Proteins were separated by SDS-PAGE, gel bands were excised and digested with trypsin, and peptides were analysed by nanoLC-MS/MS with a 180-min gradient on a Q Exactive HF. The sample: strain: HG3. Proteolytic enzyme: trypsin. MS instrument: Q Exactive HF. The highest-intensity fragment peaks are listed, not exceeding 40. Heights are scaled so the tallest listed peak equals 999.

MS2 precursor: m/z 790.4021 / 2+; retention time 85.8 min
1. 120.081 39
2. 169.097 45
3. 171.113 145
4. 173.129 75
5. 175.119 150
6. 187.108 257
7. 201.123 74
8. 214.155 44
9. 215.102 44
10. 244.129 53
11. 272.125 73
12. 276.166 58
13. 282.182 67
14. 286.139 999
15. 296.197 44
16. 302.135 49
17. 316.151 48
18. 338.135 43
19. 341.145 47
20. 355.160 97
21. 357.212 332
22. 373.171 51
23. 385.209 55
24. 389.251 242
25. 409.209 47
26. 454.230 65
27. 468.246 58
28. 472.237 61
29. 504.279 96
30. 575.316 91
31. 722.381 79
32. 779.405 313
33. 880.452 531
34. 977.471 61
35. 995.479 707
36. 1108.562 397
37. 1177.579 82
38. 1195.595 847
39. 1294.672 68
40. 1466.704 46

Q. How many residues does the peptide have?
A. It has 15 residues.

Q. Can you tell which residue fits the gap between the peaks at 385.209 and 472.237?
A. Observed 87.028, residue mass 87.032, matched to serine (S).

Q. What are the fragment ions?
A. {"b(3)": 286.139, "y(11)": 1195.595, "y(9)": 995.479, "y(8)": 880.452, "y(10)": 1108.562, "a(4)": 357.212, "y(7)": 779.405, "int(VS)": 187.108, "y(3)": 389.251, "y(1)": 175.119, "b(2)": 171.113, "y(4)": 504.279, "y(5)": 575.316, "y(11)-H2O": 1177.579, "y(6)": 722.381, "int(SL-CO)": 173.129, "int(SL)": 201.123, "int(GDV)": 272.125, "y(12)": 1294.672, "b(5)-H2O": 454.230, "b(5)": 472.237, "y(9)-H2O": 977.471, "y(2)": 276.166, "b(4)": 385.209, "int(DVS)": 302.135, "int(SLD)": 316.151, "y(14)": 1466.704, "int(VS-H2O)": 169.097, "int(DV)": 215.102, "imm. F": 120.081}

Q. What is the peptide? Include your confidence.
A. {"LGDVSLDTGFADLTR": "confident"}

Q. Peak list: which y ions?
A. y1, y2, y3, y4, y5, y6, y7, y8, y9, y10, y11, y12 and y14.

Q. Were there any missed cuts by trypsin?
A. No site was missed.